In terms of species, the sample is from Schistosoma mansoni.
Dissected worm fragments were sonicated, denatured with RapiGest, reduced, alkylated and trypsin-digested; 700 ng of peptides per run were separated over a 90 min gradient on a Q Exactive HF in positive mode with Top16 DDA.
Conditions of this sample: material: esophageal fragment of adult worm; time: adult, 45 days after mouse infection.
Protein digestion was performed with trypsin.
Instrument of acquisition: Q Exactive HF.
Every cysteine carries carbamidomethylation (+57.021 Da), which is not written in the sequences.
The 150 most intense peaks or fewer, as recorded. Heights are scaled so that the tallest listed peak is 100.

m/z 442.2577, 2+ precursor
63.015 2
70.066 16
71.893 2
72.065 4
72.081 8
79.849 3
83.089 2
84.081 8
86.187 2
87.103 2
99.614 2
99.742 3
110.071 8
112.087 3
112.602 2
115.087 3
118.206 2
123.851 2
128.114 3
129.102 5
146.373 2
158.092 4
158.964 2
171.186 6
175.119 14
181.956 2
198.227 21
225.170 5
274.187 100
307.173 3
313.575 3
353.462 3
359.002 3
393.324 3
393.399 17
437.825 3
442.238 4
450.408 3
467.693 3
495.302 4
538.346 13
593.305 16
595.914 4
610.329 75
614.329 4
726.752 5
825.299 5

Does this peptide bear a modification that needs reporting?
No, none.

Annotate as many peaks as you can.
imm(P) at 70.07 | imm(V) at 72.08 | imm(R-NH3) at 112.09 | y1-NH3 at 158.09 | y1 at 175.12 | y2 at 274.19 | b4 at 495.30 | b5-NH3 at 593.31 | b5 at 610.33 | y5 at 614.33

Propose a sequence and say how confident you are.
RIPQDVR 90%

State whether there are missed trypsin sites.
1: after R1.